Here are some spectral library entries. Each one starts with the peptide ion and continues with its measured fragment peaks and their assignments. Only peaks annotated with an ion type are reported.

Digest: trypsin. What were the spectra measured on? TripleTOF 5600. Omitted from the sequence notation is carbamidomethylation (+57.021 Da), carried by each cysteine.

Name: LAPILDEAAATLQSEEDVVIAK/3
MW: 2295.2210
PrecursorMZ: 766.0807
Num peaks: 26
218.150 20 y2
331.234 25 y3
395.266 8 b4
430.299 15 y4
439.256 22 int PILD
461.153 9 int SEED
508.348 7 b5
568.298 8 int PILDE
639.336 15 int PILDEA
644.400 12 y6
752.419 14 b7
773.438 28 y7
823.456 13 b8
894.486 19 b9
902.483 23 y8
965.535 17 b10
971.502 9 y9-H2O
989.516 100 y9
1048.567 18 b11-H2O
1066.574 16 b11
1099.582 9 y10-H2O
1100.554 21 y10-NH3
1117.579 52 y10
1230.652 10 y11
1331.719 7 y12
2296.233 11 parent
Conf.: confident

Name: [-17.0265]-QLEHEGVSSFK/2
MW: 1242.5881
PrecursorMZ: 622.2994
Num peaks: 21
110.072 96 imm. H
120.081 35 imm. F
129.102 40 y1-H2O
130.090 18 y1-NH3
147.115 28 y1
267.110 20 int EH
286.142 30 int EGV
294.180 30 y2
491.223 100 b4
592.275 30 a5
613.291 19 parent-H2O²⁺
613.787 37 parent-NH3²⁺
620.271 72 b5
677.284 54 b6
735.372 22 y7-H2O
748.363 56 a7
753.387 53 y7
776.363 63 b7
863.401 23 b8
890.443 23 y8
932.416 18 b9-H2O
Conf.: confident